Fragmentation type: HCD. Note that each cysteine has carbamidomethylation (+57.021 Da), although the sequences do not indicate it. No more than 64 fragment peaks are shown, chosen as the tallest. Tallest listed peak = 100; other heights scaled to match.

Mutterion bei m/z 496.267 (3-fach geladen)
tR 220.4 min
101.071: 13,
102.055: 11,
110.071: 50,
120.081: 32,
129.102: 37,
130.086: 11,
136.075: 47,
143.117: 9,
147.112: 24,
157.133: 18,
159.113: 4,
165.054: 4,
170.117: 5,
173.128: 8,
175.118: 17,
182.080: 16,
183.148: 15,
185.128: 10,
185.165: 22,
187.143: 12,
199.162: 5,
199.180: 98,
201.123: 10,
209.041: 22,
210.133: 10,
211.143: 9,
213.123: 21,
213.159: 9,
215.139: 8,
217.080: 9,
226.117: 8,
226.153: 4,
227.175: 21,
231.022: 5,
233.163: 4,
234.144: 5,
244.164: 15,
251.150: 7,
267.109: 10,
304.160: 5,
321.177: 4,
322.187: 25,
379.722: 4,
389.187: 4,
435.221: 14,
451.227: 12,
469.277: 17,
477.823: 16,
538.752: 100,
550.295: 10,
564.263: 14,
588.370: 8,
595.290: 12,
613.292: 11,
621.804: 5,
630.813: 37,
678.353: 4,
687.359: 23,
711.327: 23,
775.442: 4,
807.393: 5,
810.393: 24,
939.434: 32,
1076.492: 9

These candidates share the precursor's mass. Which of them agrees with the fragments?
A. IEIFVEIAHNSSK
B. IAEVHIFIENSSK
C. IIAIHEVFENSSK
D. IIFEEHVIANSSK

C
How many b and y ions match? 5 for A, 8 for B, 14 for C and 7 for D.

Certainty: very strong
Peak identities: 147.112: y1 | 234.144: y2 | 321.177: y3 | 435.221: y4 | 564.263: y5 | 711.327: y6 | 810.393: y7 | 939.434: y8 | 1076.492: y9 | 538.752: y9²⁺ | 595.290: y10²⁺ | 630.813: y11²⁺ | 687.359: y12²⁺ | 227.175: b2 | 129.102: y1-H2O | 130.086: y1-NH3 | 621.804: y11-H2O²⁺ | 678.353: y12-H2O²⁺ | 199.180: a2 | 157.133: internal IA-CO | 185.128: internal IA | 251.150: internal IH | 267.109: internal HE | 322.187: internal AIH | 451.227: internal AIHE | 102.055: imm. E | 110.071: imm. H | 120.081: imm. F